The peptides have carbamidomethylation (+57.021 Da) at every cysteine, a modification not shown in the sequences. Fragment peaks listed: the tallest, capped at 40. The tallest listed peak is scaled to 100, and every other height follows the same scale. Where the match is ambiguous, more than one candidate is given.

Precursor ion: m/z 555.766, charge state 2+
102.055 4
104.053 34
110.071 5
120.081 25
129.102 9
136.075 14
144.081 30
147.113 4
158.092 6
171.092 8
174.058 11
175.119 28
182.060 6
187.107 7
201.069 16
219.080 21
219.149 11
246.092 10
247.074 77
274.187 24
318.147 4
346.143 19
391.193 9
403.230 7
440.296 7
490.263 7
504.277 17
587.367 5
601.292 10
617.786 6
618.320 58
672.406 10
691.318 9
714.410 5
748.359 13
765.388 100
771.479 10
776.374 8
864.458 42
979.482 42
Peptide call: MN(deam)VFNTEVR (near certain)
Modifications: deamidation on N2
Chemical formula: C47H75N13O16S
Theoretical neutral mass: 1109.5175 Da
Bond coverage: 8 of 8
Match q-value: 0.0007
Organism: Mus musculus
Neutral mass: 1109.517 Da
What each peak is:
ion	m/z
immonium E	102.055
immonium M	104.053
immonium F	120.081
y1-NH3	158.092
y1	175.119
a2	219.080
b2	247.074
y2	274.187
a3	318.147
b3	346.143
y3	403.230
y4	504.277
y5-NH3	601.292
y5	618.320
y6-NH3	748.359
y6	765.388
y7	864.458
y8	979.482

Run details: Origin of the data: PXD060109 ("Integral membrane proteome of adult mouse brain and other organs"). The material is from Mus musculus. Sample conditions: genotype: wild type; material: skeletal muscle; extract: integral membrane fraction (carbonate-extracted); time: adult. Proteins were digested with trypsin.